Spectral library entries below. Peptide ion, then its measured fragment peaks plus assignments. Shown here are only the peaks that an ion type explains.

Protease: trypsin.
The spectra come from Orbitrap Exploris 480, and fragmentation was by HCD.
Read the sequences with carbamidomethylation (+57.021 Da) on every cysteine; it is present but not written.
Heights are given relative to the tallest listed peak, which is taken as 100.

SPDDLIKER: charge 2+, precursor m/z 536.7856
157.097   61 [a2]; 175.119   54 [y1]; 185.092   34 [b2]; 213.087   20 [internal PD]
282.109   11 [b3-H2O]; 300.119   16 [b3]; 304.162   12 [y2]; 328.114   22 [internal PDD]
415.146   26 [b4]; 432.257   44 [y3]; 441.197   9 [internal PDDL]; 444.742   17 [y7 2+]
484.263   10 [y8-H2O 2+]; 493.269   100 [y8 2+]; 500.234   9 [a5]; 527.780   14 [precursor-H2O 2+]
528.228   9 [b5]; 545.342   53 [y4]; 658.425   43 [y5]; 773.451   56 [y6]
870.469   8 [y7-H2O]; 888.478   99 [y7]; 985.535   9 [y8]
Conf.: confident

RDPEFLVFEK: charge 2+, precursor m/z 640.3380
120.081   100 [immonium F]; 129.102   100 [y1-H2O]; 130.086   37 [y1-NH3]; 147.113   63 [y1]
258.144   37 [y2-H2O]; 272.136   32 [b2]; 276.156   23 [y2]; 379.694   9 [b6 2+]
423.224   34 [y3]; 498.233   15 [b4]; 645.299   42 [b5]; 730.390   22 [a6]
758.384   76 [b6]; 829.458   44 [a7]; 857.451   85 [b7]; 976.525   29 [a8]
1004.516   35 [b8]; 1105.567   21 [a9]; 1106.546   7 [y9-NH3]; 1133.562   26 [b9]
Conf.: confident

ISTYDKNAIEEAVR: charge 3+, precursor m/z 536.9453
136.076   65 [immonium Y]; 158.092   13 [y1-NH3]; 173.129   43 [a2]; 175.119   60 [y1]
183.114   9 [b2-H2O]; 201.123   27 [b2]; 345.225   26 [y3]; 474.268   38 [y4]
515.293   17 [y9 2+]; 603.309   100 [y5]; 654.334   16 [y11 2+]; 704.856   17 [y12 2+]
716.396   45 [y6]; 739.858   14 [y13-NH3 2+]; 748.372   40 [y13 2+]; 787.428   59 [y7]
893.440   15 [b8]; 901.472   90 [y8]; 1029.576   21 [y9]; 1144.599   28 [y10]
Conf.: confident